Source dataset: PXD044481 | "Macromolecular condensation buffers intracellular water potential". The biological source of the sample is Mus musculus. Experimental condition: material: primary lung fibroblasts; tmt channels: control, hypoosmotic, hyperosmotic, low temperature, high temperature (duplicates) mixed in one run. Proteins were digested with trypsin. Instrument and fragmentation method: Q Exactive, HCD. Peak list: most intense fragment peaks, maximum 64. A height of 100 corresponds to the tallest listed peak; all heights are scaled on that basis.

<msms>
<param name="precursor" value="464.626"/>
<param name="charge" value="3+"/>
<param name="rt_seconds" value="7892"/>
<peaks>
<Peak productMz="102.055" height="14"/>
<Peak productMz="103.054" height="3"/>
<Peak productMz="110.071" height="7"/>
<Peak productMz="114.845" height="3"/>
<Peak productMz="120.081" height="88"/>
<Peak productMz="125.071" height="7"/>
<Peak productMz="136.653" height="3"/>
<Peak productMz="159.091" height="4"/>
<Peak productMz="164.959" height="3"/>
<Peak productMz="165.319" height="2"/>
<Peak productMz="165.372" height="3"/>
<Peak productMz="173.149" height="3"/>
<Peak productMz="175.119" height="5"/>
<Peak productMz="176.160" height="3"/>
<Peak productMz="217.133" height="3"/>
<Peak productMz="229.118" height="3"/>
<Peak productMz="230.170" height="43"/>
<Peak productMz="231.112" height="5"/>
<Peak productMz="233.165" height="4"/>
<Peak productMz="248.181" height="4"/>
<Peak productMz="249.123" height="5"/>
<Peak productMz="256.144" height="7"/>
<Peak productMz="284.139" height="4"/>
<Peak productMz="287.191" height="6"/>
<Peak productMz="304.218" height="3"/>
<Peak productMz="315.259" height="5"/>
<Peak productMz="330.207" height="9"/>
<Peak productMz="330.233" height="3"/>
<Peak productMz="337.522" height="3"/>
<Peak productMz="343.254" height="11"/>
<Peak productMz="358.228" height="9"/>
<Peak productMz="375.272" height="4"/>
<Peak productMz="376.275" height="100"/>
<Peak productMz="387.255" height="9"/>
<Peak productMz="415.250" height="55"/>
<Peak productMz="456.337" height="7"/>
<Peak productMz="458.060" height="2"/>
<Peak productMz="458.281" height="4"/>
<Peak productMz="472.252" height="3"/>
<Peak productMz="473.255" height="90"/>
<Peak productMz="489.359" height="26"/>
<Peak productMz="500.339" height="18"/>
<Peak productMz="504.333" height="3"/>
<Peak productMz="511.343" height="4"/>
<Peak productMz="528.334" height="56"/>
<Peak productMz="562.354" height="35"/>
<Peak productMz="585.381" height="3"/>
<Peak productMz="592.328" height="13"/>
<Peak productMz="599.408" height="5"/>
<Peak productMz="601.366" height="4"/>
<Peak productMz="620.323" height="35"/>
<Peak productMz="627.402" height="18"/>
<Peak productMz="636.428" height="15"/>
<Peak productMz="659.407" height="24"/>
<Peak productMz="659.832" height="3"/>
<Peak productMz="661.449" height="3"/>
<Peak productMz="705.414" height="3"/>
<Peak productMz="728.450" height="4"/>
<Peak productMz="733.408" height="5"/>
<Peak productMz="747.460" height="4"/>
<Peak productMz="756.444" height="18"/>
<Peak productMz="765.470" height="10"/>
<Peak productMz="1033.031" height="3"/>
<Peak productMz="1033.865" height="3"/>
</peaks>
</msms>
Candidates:
- [+229.1629]-GQLVEFLK[+229.1629]	very high
Chemical formula: C60[13C]8H112N12[15N]2O16
Calculated mass: 1390.8590 Da
Backbone bonds with an ion: 7 of 7
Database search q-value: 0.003
Measured neutral mass: 1390.856 Da
Order taken from the database: none
Explained peaks: 376.275 y1 | 489.359 y2 | 636.428 y3 | 765.470 y4 | 287.191 b1 | 415.250 b2 | 528.334 b3 | 627.402 b4 | 756.444 b5 | 747.460 y4-H2O | 387.255 a2 | 500.339 a3 | 599.408 a4 | 728.450 a5 | 229.118 int. VE | 102.055 immonium E | 120.081 immonium F | 230.170 tag ion